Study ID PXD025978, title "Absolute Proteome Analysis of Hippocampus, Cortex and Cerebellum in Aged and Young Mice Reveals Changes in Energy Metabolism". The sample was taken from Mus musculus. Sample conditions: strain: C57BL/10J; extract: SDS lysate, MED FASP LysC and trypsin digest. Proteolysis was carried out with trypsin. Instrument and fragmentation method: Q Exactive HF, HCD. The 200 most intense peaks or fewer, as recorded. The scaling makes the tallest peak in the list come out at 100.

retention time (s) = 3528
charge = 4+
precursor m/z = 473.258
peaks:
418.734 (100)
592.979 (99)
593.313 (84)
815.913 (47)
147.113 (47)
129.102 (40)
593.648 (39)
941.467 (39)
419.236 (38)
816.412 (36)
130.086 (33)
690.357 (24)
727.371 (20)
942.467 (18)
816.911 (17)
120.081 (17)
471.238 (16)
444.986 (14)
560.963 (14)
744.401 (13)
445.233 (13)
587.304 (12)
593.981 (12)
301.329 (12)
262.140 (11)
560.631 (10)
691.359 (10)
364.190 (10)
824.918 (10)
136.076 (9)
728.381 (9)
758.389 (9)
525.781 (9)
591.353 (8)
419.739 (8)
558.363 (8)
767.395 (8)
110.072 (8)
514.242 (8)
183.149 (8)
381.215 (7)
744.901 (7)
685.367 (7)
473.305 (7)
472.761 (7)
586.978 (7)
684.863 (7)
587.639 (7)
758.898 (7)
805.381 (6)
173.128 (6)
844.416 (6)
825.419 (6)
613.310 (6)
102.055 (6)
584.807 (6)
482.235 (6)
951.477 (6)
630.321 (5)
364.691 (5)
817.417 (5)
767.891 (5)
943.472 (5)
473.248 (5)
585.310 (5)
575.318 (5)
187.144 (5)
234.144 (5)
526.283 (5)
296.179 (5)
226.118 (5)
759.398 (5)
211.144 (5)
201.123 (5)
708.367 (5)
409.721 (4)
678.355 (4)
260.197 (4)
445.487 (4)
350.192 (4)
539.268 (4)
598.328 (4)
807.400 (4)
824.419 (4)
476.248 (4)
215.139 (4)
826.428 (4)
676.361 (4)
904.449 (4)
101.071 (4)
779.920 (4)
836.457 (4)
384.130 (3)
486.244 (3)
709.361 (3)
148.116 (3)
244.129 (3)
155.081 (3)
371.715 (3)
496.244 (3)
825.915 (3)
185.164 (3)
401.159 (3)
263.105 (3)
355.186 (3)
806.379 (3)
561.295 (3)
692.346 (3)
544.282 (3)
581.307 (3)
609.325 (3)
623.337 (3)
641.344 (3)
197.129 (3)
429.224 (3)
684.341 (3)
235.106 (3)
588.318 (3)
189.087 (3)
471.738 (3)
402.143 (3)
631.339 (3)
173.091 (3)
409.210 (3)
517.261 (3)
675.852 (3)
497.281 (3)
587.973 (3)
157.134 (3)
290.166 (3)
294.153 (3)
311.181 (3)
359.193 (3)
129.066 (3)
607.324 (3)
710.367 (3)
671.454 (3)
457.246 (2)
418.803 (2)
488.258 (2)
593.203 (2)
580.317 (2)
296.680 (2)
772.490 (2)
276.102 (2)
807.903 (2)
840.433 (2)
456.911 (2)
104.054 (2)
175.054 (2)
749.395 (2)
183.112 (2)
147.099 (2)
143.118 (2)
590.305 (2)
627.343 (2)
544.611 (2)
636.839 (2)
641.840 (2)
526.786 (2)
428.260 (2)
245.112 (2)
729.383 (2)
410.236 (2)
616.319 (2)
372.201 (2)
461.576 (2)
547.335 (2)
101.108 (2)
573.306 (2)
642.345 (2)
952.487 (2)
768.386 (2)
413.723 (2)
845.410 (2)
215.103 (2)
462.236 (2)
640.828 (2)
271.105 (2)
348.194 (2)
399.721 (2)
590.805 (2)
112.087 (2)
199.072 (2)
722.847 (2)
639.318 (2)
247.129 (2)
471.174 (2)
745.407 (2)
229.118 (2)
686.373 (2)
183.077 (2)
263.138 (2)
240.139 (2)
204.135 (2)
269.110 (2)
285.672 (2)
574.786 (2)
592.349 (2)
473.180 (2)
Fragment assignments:
147.113  y1 +K
262.140  y2 +D
409.210  y3 +F
496.244  y4 +S
609.325  y5 +L
836.457  y7 +AR
418.734  y7^2
951.477  y8 +D
476.248  y8^2
525.781  y9^2 +V
590.305  y10^2 +E
640.828  y11^2 +T
684.341  y12^2 +S
840.433  y15^2 +GRV
560.631  y15^3
592.979  y16^3 +P
444.986  y16^4
211.144  b2 +IP
641.344  b12^2
129.102  y1-18
130.086  y1-17
244.129  y2-18
245.112  y2-17
517.261  y9-17^2
581.307  y10-18^2
592.349  b6-18
183.149  a2
311.181  internal-PGR
348.194  internal-LSF
428.260  internal-ARLS
497.281  internal-PGRVS
598.328  internal-PGRVST
101.108  K immonium
102.055  E immonium
112.087  R-17 immonium
120.081  F immonium
148.116  y1 isotope
419.236  y7^2 isotope
419.739  y7^2 2nd isotope
445.233  y16^4 isotope
445.487  y16^4 2nd isotope
526.283  y9^2 isotope
526.786  y9^2 2nd isotope
560.963  y15^3 isotope
561.295  y15^3 2nd isotope
590.805  y10^2 isotope
593.313  y16^3 isotope
593.648  y16^3 2nd isotope
593.981  y16^3 3rd isotope
952.487  y8 isotope
Candidate sequences:
  IPGRVSTEVDARLSFDK [confident, 99%]
Modified residues: none; Bond coverage: 13 of 16; Protein match: Transaldolase (Taldo1, Q93092); Location: 99-115; Observed mass: 1889.003 Da